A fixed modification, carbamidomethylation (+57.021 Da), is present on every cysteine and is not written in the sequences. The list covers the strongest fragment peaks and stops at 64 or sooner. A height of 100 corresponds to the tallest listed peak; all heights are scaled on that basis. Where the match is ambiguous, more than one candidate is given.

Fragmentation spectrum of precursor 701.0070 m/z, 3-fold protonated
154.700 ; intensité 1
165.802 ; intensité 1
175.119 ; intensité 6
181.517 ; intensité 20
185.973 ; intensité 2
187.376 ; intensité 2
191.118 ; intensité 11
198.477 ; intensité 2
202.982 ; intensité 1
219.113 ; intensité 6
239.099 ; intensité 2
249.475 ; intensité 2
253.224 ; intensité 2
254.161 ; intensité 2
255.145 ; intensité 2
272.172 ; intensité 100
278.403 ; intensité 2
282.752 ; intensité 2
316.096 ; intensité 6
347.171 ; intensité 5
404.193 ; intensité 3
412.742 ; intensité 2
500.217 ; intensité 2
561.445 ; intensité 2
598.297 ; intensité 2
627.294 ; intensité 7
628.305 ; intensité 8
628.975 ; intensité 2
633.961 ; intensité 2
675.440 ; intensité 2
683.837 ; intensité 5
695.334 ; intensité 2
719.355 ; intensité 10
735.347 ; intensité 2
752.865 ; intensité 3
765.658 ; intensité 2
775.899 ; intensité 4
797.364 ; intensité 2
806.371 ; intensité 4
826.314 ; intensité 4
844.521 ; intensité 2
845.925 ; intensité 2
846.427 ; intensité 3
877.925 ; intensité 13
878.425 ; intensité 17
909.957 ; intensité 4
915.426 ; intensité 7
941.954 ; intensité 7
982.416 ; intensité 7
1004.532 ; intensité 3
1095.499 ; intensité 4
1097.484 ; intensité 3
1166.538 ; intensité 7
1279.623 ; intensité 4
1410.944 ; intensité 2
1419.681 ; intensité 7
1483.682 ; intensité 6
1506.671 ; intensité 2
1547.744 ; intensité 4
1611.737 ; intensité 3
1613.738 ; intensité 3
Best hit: AFQGM(+15.99)LAIRPNQCGPGDPR (confidence 0.99)
Molecular formula: C88H141N29O27S2
Backbone bonds with an ion: 11 of 18
Taxon: Chlamydomonas reinhardtii
Explained peaks:
175.119	y1
272.172	y2
598.297	y6
1097.484	y10
627.294	y11++
683.837	y12++
719.355	y13++
775.899	y14++
877.925	y16++
941.954	y17++
628.305	y17+++
219.113	b2
347.171	b3
404.193	b4
735.347	b7
1004.532	b9
915.426	b17++
254.161	y2-H2O
255.145	y2-NH3
982.416	y9-H2O
1419.681	y13-H2O
845.925	y16-CH4SO++
909.957	y17-CH4SO++
191.118	a2
695.334	precursor-NH3+++
846.427	y16-CH4SO++ isotope
878.425	y16++ isotope

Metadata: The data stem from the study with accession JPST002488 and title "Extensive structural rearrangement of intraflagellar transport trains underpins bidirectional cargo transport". The sample was taken from Chlamydomonas reinhardtii. The sample: strain: CC-4422 (dhc1b-3, mt+); genotype: dhc1b-3 temperature-sensitive dynein-2 heavy chain mutant; material: cilia; treatment: 34 °C for 10 hours, in situ DSSO cross-linking; medium: Tris-acetate-phosphate (TAP); extract: DSSO cross-linked peptides, size exclusion chromatography fraction; fraction: SEC C4. The digesting enzyme was trypsin. The mass spectrometer was Orbitrap Eclipse.